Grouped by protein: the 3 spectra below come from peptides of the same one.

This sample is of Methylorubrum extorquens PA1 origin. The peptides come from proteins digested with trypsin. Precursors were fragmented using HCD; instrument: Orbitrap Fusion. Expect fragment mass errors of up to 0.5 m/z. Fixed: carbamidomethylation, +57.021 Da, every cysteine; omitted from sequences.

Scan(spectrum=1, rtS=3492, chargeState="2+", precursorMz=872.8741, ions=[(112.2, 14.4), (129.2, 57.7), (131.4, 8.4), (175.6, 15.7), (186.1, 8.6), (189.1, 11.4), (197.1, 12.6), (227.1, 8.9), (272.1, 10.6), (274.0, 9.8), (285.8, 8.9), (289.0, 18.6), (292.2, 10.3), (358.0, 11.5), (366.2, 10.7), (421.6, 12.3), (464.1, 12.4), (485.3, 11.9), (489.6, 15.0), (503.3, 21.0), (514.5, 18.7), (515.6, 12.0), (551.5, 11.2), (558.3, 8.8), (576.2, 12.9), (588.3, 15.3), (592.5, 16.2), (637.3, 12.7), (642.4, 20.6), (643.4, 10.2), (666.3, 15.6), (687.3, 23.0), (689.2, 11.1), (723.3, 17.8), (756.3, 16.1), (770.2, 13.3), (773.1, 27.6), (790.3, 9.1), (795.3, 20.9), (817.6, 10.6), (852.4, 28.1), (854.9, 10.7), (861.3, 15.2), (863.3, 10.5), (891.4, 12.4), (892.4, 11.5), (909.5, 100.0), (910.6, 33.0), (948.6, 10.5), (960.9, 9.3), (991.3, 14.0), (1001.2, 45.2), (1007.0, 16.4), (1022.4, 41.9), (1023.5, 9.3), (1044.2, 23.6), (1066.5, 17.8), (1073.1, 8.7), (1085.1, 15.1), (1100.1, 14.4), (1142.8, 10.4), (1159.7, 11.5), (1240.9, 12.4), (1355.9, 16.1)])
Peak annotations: y(2) +NR (289.0), y(5) +DFD (666.3), y(6) +E (795.3), y(7) +G (852.4), y(8) +G (909.5), y(9) +L (1022.4), b(2) +ST (189.1), b(6) (576.2), b(7) +F (723.3), y(2)-NH3 (272.1), y(8)-H2O (891.4), b(6)-H2O (558.3), y(8) iso1 (910.6), y(9) iso1 (1023.5)
Ranking:
* STNGDTFLGGEDFDNR | 99%

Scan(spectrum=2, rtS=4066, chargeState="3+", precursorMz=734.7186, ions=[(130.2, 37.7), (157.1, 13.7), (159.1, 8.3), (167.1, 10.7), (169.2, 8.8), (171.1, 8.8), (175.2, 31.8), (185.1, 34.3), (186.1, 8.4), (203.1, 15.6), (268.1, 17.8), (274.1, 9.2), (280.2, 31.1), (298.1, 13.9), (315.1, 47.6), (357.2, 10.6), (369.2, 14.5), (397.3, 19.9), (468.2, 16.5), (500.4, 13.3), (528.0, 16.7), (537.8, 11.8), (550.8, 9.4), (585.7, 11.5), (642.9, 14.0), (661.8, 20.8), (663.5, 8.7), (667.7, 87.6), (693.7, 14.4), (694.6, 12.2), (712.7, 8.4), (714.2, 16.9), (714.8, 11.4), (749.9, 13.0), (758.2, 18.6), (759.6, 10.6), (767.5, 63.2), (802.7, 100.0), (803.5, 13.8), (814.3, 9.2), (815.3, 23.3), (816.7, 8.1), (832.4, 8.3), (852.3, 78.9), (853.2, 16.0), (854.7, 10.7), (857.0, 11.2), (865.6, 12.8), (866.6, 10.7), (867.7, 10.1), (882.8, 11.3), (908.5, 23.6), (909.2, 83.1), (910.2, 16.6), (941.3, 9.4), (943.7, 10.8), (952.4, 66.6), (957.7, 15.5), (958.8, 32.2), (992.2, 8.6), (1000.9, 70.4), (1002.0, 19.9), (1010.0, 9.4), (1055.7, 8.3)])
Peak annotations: y(3) +PAK (315.1), y(10)²⁺ (528.0), y(11)²⁺ +D (585.7), y(12)²⁺ +D (642.9), y(13)²⁺ +T (693.7), y(17)²⁺ (908.5), y(18)²⁺ +S (952.4), y(19)²⁺ +P (1000.9), b(2) +TT (203.1), y(3)-NH3 (298.1), b(2)-H2O (185.1), b(4)-H2O (369.2), a(2) (175.2), y(5) or b(5) (500.4), b(13)²⁺ or y(19)³⁺ (667.7), y(15)²⁺ or b(15)²⁺ (802.7), y(16)²⁺ or b(16)²⁺ (852.3)
Ranking:
* TTPSIVAFTDDGERLVGQPAK | 99%

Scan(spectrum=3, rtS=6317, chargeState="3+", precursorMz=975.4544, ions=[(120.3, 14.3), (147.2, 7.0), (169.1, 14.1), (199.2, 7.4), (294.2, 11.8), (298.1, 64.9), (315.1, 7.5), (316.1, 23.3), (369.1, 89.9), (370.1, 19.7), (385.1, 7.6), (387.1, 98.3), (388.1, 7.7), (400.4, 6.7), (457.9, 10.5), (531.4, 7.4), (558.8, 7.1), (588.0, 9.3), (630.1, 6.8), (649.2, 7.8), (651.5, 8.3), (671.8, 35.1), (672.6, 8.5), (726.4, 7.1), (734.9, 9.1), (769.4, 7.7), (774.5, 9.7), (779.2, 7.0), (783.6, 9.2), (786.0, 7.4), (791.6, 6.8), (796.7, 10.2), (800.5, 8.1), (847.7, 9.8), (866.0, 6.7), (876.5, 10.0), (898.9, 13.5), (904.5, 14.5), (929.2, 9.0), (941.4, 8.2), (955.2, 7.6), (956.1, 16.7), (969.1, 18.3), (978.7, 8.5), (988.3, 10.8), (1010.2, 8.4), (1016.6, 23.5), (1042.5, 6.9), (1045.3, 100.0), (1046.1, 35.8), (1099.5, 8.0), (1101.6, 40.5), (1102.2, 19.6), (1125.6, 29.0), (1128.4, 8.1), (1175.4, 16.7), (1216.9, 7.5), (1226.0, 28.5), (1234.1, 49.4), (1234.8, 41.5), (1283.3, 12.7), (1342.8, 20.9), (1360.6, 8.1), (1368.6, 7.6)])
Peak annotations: y(1) +K (147.2), y(2) +F (294.2), y(5)²⁺ +TAE (298.1), y(9) (1099.5), y(14)²⁺ (866.0), y(16)²⁺ +ED (988.3), y(17)²⁺ +G (1016.6), y(18)²⁺ +G (1045.3), y(19)²⁺ +L (1101.6), y(20)²⁺ +F (1175.4), y(21)²⁺ +T (1226.0), y(22)²⁺ +D (1283.3), y(24)²⁺ +NG (1368.6), b(15)²⁺ (786.0), b(17)-H2O²⁺ (904.5), y(19)³⁺ or y(12)²⁺ (734.9), immonium F (120.3)
Ranking:
* STNGDTFLGGEDFDNRVVEYLTAEFK | 99%

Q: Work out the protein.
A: Chaperone protein DnaK (dnaK, A9W6R7).

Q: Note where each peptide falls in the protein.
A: TTPSIVAFTDDGERLVGQPAK (35-55), STNGDTFLGGEDFDNR (215-230), STNGDTFLGGEDFDNRVVEYLTAEFK (215-240).

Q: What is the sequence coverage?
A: 47 of the 639 residues, or 7%.